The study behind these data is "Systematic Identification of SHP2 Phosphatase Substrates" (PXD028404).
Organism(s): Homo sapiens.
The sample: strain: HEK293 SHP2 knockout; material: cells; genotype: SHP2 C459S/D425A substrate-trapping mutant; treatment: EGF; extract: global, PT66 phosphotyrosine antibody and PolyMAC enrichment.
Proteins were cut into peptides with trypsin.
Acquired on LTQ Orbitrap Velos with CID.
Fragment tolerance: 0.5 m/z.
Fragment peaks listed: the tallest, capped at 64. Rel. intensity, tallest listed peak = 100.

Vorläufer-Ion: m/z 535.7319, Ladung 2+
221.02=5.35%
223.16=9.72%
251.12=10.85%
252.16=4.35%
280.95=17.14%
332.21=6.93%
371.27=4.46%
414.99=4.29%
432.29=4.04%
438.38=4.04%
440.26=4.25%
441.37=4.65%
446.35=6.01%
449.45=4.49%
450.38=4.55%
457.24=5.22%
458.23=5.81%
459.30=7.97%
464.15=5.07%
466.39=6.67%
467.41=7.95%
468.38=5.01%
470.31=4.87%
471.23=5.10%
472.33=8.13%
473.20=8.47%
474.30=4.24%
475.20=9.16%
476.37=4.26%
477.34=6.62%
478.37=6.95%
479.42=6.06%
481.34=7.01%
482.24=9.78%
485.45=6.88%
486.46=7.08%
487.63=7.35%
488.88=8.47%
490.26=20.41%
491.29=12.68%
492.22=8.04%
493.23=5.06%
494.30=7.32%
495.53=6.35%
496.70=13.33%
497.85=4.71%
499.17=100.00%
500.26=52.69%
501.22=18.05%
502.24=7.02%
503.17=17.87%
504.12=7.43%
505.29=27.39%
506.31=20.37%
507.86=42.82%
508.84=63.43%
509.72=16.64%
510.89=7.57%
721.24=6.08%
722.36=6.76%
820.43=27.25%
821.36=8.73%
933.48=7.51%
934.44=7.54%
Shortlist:
#1 HLVY[Phospho]ESDK	85%
#2 HLVYES[Phospho]DK	5%
PTMs: phosphorylation on Y4
Chemical formula: C44H68N11O18P
Error: +1.0 ppm
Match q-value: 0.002
Protein match: Reticulocalbin-1 (RCN1, Q15293)
Protein positions: 287-294
Organism: Homo sapiens
Neutral mass: 1069.449 Da
Order not fixed by the main ion series: Y4-E5, S6-K8
What each peak is (top candidate):
* 223.16 = a(2)
* 251.12 = b(2)
* 721.24 = y(5)
* 722.36 = b(5)
* 820.43 = y(6)
* 821.36 = y(6)+i
* 933.48 = y(7)